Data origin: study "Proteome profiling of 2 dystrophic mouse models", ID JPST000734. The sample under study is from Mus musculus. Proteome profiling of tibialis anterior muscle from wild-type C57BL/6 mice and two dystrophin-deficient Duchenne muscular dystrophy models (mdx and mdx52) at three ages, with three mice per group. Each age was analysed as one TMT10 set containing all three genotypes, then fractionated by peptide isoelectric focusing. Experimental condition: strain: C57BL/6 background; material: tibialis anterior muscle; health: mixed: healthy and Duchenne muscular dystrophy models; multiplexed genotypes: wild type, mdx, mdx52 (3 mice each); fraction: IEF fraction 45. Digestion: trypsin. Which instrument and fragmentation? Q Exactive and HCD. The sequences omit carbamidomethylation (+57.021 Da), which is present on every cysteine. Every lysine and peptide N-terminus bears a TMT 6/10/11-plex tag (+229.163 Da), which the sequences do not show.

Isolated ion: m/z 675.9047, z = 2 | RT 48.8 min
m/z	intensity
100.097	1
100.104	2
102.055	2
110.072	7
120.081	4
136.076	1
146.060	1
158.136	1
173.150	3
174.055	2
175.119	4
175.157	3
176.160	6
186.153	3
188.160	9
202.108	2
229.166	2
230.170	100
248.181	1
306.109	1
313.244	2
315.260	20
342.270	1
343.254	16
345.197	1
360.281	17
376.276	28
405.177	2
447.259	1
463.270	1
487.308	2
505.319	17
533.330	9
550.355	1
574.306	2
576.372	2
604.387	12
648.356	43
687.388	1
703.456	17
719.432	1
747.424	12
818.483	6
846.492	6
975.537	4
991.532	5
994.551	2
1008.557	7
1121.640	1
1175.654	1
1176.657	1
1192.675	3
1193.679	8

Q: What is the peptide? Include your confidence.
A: IW[+3.9949]DVVEK
Match confidence: very likely
Runners-up: none in contention

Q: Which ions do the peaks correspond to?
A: 102.06 imm(E); 230.17 whole tag; 306.11 internal W[+3.9949]D; 315.26 a1; 343.25 b1; 376.28 y1; 405.18 internal W[+3.9949]DV; 487.31 y2-H2O; 505.32 y2; 533.33 b2; 604.39 y3; 648.36 b3; 703.46 y4; 719.43 a4; 747.42 b4; 818.48 y5; 846.49 b5; 975.54 b6; 991.53 y6-NH3; 1008.56 y6

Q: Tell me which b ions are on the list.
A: b1, b2, b3, b4, b5 and b6.